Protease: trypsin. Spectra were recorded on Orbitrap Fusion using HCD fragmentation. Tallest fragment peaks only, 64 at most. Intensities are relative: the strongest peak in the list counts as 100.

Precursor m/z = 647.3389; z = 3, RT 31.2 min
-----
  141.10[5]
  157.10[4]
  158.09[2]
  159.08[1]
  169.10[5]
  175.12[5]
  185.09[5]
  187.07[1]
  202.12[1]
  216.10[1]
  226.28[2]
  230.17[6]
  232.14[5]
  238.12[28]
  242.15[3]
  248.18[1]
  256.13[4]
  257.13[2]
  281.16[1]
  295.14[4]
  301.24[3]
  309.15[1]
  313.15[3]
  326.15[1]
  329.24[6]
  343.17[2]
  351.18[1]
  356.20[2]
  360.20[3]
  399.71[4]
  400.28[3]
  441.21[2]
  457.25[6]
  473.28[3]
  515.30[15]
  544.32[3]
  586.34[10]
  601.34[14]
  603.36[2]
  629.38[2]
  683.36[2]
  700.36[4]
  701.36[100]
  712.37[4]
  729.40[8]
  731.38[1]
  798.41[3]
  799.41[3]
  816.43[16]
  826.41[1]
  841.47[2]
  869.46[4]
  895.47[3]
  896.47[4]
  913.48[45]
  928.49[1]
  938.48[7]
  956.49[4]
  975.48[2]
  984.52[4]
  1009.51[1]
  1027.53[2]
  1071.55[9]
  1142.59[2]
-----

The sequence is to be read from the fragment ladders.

Neutral precursor mass: 1938.995 Da, from m/z 647.3389 at charge 3+.

Reading from the C-terminal end, the y series starts at water plus a proton (19.018):
y1 175.12: +156.10 = R
y2 232.14: +57.02 = G
y3 360.20: +128.06 = Q
y4 473.28: +113.08 = L/I
y5 544.32: +71.04 = A
y6 601.34: +57.02 = G
y7 729.40: +128.06 = Q
y8 816.43: +87.03 = S
y9 913.48: +97.05 = P
y10 984.52: +71.04 = A
y11 1071.55: +87.03 = S
y12 1142.59: +71.04 = A
Last y ion to MH+: 797.41 = an unresolved gap

b series, read from the N-terminus, beginning at a proton (1.007):
b1 329.24: +328.23 = V with the terminal +229.16
b2 400.28: +71.04 = A
b3 515.30: +115.02 = D
b4 586.34: +71.04 = A
b5 701.36: +115.02 = D
b6 798.41: +97.05 = P
b7 869.46: +71.05 = A
b8 956.49: +87.03 = S

The matched sequence, (+229.16)-VADADPASAPSQGALQGR, has a theoretical mass of 1938.996 Da. Caveat: nothing in these steps tells L from I.

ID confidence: 99%
Peak identities: 141.10 is int(PA-CO), 157.10 is int(PS-CO), 158.09 is y1-NH3, 159.08 is int(AS), 169.10 is int(PA), 175.12 is y1, 185.09 is int(PS), 187.07 is int(AD), 216.10 is int(SQ), 230.17 is cleaved tag, 232.14 is y2, 238.12 is int(PAS-H2O), 242.15 is int(LQ), 256.13 is int(PAS), 295.14 is int(PSQ-H2O), 301.24 is a1, 313.15 is int(PSQ), 329.24 is b1, 343.17 is y3-NH3, 360.20 is y3, 399.71 is y8-H2O++, 400.28 is b2, 441.21 is int(PSQGA), 457.25 is y9++, 473.28 is y4, 515.30 is b3, 544.32 is y5, 586.34 is b4, 601.34 is y6, 683.36 is b5-H2O, 701.36 is b5, 712.37 is y7-NH3, 729.40 is y7, 798.41 is b6, 799.41 is y8-NH3, 816.43 is y8, 869.46 is b7, 895.47 is y9-H2O, 913.48 is y9, 928.49 is a8, 938.48 is b8-H2O, 956.49 is b8, 984.52 is y10, 1009.51 is b9-H2O, 1071.55 is y11, 1142.59 is y12